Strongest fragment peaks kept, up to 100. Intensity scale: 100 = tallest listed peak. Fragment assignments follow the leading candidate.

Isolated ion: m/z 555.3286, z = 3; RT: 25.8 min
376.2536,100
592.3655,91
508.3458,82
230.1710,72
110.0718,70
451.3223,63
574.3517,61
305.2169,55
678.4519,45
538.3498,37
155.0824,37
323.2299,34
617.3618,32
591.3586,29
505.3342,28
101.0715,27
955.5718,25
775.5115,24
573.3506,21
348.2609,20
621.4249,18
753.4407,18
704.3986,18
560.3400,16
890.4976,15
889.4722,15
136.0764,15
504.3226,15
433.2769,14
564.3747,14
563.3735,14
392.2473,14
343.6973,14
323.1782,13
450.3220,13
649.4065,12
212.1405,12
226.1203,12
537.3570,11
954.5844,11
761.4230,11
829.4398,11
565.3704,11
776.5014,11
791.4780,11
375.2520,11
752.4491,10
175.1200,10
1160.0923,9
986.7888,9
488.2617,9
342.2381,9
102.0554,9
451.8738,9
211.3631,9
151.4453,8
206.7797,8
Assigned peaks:
451.32  y1 +K(tmtpro)
508.35  y2 +G
621.42  y3 +L
678.45  y4 +G
775.51  y5 +P
376.25  b1 +(tmtpro)-A
560.34  b3 +PS
617.36  b4 +G
704.40  b5 +S
761.42  b6 +G
889.47  b7 +Q
348.26  a1
101.07  Q immonium
305.22  tag ion
First choice: (tmtpro)-APSGSGQPGLGK(tmtpro)
Confidence: 99%
Chemical formula: C60[13C]14H124N16[15N]4O22; Theoretical neutral mass: 1662.9550 Da; Source protein: Centrosomal protein of 170 kDa protein B (Cep170b, Q80U49); Location: 1512-1523; Taxon: Mus musculus; Measured neutral mass: 1662.964 Da

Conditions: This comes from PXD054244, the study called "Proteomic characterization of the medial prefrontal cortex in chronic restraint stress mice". Species sampled: Mus musculus. Recorded for this sample: material: medial prefrontal cortex. The peptides come from proteins digested with trypsin. Instrument | Orbitrap Fusion Lumos.